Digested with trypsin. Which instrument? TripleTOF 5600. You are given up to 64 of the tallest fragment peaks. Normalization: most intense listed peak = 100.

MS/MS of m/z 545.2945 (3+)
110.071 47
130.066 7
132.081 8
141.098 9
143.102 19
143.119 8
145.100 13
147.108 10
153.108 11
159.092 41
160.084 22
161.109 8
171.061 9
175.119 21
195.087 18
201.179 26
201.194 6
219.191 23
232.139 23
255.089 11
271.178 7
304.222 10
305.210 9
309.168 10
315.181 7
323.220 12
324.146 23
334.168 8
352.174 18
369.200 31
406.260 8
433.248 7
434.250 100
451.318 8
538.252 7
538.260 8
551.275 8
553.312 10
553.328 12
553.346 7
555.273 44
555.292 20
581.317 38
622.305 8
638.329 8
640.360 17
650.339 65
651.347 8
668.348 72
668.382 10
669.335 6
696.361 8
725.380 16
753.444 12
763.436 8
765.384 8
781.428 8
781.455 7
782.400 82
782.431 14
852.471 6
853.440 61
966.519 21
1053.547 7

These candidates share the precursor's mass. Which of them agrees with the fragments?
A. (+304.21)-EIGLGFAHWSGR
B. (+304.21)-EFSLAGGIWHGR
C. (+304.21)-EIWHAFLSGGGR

B
Looking at matched b and y ions, we get 3 for A, 14 for B and 3 for C.

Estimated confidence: 99%
Fragment annotation: [(110.071, "immonium H"), (159.092, "immonium W"), (175.119, "y1"), (195.087, "int. HG"), (232.139, "y2"), (305.210, "whole tag"), (324.146, "int. WH"), (352.174, "y3-NH3"), (369.200, "y3"), (406.260, "a1"), (434.250, "b1"), (538.252, "y4-NH3"), (553.328, "a2"), (555.273, "y4"), (581.317, "b2"), (640.360, "a3"), (650.339, "b3-H2O"), (651.347, "y5-NH3"), (668.348, "b3"), (725.380, "y6"), (753.444, "a4"), (763.436, "b4-H2O"), (765.384, "y7-NH3"), (781.428, "b4"), (782.400, "y7"), (852.471, "b5"), (853.440, "y8"), (966.519, "b7"), (1053.547, "y10")]